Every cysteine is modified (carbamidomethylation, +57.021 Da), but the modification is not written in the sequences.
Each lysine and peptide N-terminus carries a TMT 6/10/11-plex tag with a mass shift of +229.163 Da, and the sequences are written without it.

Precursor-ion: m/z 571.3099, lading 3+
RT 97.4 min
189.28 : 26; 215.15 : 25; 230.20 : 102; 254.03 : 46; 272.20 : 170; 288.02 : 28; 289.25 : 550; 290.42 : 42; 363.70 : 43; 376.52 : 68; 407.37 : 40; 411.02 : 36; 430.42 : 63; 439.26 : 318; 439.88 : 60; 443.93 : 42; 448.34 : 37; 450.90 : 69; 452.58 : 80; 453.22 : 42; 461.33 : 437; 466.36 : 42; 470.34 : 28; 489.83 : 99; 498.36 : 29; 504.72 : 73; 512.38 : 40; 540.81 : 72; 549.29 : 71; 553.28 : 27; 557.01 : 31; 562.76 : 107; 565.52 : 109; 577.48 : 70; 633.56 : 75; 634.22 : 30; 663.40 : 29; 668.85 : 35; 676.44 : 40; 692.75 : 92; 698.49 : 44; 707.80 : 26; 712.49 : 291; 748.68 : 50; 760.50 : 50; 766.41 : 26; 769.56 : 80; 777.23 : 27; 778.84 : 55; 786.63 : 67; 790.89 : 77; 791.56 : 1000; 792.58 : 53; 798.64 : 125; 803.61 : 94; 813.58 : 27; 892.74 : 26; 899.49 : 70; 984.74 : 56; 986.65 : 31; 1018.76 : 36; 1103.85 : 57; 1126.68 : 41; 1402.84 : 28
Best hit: VTFVDTPGIIENR with a sodium ion in place of a proton (+21.982 Da) (unlocalised)
Match confidence: probable
Source protein: Sarcalumenin (Srl, Q7TQ48)
Organism: Mus musculus
Matched peaks: 272.20 -> y2-17; 289.25 -> y2; 411.02 -> y7(2+); 430.42 -> b2; 461.33 -> y8(2+); 553.28 -> y4; 565.52 -> prec-18(3+); 577.48 -> b3; 676.44 -> b4; 692.75 -> y12(2+); 712.49 -> b11(2+); 769.56 -> b12(2+); 791.56 -> b5; 792.58 -> b5 M+1; 803.61 -> y7-17; 892.74 -> b6

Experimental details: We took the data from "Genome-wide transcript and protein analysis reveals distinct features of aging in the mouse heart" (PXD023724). The sample comes from Mus musculus. The peptides come from proteins digested with trypsin. The spectra come from Orbitrap Fusion, and fragmentation was by CID. The fragment scans are low resolution (about ±0.5 m/z).